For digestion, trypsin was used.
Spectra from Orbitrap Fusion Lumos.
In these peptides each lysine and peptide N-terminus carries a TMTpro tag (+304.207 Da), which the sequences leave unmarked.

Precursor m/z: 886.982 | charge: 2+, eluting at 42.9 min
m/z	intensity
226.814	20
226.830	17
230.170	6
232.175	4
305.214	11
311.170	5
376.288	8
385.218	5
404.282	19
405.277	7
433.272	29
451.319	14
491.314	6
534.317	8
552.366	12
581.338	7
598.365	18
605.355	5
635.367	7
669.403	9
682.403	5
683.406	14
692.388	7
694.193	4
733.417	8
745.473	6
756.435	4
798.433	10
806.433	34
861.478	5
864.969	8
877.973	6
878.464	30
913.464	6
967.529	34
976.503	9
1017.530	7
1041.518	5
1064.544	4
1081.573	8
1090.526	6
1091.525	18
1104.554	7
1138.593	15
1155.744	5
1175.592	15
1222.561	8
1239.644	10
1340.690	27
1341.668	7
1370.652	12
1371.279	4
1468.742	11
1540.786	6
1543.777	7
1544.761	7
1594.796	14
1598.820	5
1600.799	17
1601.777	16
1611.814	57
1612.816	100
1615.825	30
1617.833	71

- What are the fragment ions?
  y5: 598.365
y6: 669.403
y7: 756.435
y9: 967.529
y10: 1081.573
y11: 1138.593
y12: 1239.644
y13: 1340.690
b1: 433.272
b2: 534.317
b3: 635.367
b4: 692.388
b5: 806.433
b7: 1017.530
b8: 1104.554
b9: 1175.592
y3-NH3: 385.218
y5-NH3: 581.338
y10-NH3: 1064.544
b12-NH3: 1468.742
a1: 405.277
p-H2O^2: 877.973
p-NH3^2: 878.464
internal PVN: 311.170
cleaved tag: 305.214

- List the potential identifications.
  QTTGNPNSAPVNLR
Assignment confidence: 99%

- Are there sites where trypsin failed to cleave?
  Zero.

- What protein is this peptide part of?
  Putative hemagglutinin/hemolysin-related protein (Bd0688, Q6MQ00), residues 643 to 656.

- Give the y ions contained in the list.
  y5, y6, y7, y9, y10, y11, y12 and y13.